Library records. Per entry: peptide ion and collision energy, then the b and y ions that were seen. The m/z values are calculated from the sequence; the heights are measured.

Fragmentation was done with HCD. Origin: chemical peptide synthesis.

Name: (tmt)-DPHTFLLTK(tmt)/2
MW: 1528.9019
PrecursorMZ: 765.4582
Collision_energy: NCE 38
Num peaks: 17
345.197 100 b1
376.276 47 y1
442.250 5 b2
477.323 31 y2
544.837 3 y7(2+)
579.309 17 b3
590.407 28 y3
593.363 6 y8(2+)
680.357 7 b4
703.492 21 y4
827.425 9 b5
850.560 19 y5
940.509 8 b6
951.608 19 y6
1053.593 4 b7
1088.667 3 y7
1185.719 17 y8

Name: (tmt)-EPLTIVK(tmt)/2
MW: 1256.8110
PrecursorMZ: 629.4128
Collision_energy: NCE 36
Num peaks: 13
359.213 100 b1
376.276 36 y1
450.310 4 y6(2+)
456.266 6 b2
475.344 31 y2
569.350 9 b3
588.428 16 y3
670.397 16 b4
689.476 24 y4
783.481 14 b5
802.560 7 y5
882.550 10 b6
899.613 97 y6

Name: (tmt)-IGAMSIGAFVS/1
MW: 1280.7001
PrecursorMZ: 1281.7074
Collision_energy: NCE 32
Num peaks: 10
343.254 27 b1
400.276 18 b2
471.313 40 b3
602.353 58 b4
689.385 100 b5
802.469 56 b6
859.491 62 b7
930.528 90 b8
1077.596 88 b9
1176.665 53 b10